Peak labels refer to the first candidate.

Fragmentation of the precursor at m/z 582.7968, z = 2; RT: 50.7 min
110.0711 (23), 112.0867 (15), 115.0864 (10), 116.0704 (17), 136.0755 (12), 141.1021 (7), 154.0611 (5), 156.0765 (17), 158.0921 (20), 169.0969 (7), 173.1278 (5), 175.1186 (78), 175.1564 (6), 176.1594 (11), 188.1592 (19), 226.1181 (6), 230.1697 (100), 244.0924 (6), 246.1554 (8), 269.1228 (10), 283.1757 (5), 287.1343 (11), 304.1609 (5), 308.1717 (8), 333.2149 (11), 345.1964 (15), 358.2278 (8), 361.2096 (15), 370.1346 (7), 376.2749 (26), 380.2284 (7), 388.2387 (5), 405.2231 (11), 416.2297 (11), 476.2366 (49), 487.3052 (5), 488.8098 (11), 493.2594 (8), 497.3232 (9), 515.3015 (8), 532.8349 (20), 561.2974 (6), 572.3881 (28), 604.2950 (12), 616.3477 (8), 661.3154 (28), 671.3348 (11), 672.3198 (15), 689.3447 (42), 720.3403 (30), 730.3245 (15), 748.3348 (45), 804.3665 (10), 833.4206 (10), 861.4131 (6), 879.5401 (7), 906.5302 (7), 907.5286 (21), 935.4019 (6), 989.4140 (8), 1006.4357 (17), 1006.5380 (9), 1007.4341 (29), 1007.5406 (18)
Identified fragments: y1 = 175.1186 | y2 = 304.1609 | y5 = 561.2974 | b1 = 361.2096 | b2 = 476.2366 | b3 = 604.2950 | b4 = 661.3154 | y1-NH3 = 158.0921 | y2-NH3 = 287.1343 | a1 = 333.2149 | imm(R-NH3) = 112.0867 | whole tag = 230.1697
Peptide candidates:
  [+229.1629]-MDQGSIER (almost certain)
Formula: C44[13C]4H82N13[15N]O17S | Error: -1.5 ppm | From protein: Nipped-B-like protein (NIPBL, Q6KC79) | Protein's organism: Homo sapiens | Measured neutral mass: 1163.579 Da | Residues whose order the peaks leave open: S5-I6

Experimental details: Material from Homo sapiens was analysed. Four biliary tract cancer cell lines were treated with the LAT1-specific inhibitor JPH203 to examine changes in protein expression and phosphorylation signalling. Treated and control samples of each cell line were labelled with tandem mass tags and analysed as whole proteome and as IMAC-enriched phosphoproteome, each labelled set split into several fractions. Experimental condition: strain: KKU-213; material: biliary tract cancer cells; extract: whole proteome. The proteins had been digested by trypsin. The experiment used Q Exactive as its mass spectrometer.